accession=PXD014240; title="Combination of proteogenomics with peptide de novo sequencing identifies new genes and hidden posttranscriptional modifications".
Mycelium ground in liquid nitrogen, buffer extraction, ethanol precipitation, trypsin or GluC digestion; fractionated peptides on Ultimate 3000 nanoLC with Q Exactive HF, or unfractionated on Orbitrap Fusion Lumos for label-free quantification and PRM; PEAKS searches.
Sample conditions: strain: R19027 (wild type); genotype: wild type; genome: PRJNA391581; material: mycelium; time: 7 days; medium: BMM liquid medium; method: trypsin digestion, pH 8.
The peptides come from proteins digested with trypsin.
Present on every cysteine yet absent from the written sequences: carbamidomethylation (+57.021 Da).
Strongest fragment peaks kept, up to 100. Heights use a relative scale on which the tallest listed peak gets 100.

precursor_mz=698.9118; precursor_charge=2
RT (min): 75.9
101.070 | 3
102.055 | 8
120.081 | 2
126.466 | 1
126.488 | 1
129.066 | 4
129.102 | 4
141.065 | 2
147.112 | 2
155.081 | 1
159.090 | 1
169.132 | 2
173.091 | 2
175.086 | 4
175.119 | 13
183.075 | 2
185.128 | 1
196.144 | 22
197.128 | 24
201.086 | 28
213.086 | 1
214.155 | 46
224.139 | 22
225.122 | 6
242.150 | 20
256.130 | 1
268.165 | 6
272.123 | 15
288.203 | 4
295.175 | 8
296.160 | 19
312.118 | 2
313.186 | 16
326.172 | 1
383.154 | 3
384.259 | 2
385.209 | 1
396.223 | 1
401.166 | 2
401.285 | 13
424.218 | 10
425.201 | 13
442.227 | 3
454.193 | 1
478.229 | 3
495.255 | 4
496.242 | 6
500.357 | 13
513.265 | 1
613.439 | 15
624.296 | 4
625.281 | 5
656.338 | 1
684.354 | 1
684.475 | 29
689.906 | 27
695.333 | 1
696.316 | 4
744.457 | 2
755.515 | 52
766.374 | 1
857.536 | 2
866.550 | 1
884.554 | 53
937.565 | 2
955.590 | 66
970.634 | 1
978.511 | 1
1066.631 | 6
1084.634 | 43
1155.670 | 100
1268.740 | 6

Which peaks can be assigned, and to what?
101.07 (a1); 102.06 (immonium E); 173.09 (AE-CO internal); 175.12 (y1); 183.08 (AE-H2O internal); 185.13 (LA internal); 201.09 (AE internal); 214.16 (a2); 224.14 (b2-H2O); 225.12 (b2-NH3); 242.15 (b2); 272.12 (AEA internal); 288.20 (y2); 295.18 (b3-H2O); 296.16 (b3-NH3); 313.19 (b3); 384.26 (y3-NH3); 385.21 (LAEA internal); 401.17 (AEAE internal); 401.29 (y3); 424.22 (b4-H2O); 425.20 (b4-NH3); 442.23 (b4); 495.26 (b5-H2O); 496.24 (b5-NH3); 500.36 (y4); 513.27 (b5); 613.44 (y5); 624.30 (b6-H2O); 625.28 (b6-NH3); 684.48 (y6); 689.91 (precursor-H2O^2); 695.33 (b7-H2O); 696.32 (b7-NH3); 755.52 (y7); 766.37 (b8-H2O); 866.55 (y8-H2O); 884.55 (y8); 955.59 (y9); 1066.63 (y10-H2O); 1084.63 (y10); 1155.67 (y11)

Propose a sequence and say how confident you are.
QLAEAEAALVLLR
Reliability: 99%

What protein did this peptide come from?
Nucleoporin Nup159/Nup146 N-terminal domain-containing protein (SMACR_04904, A0A8S8ZPS7), residues 1307 to 1319.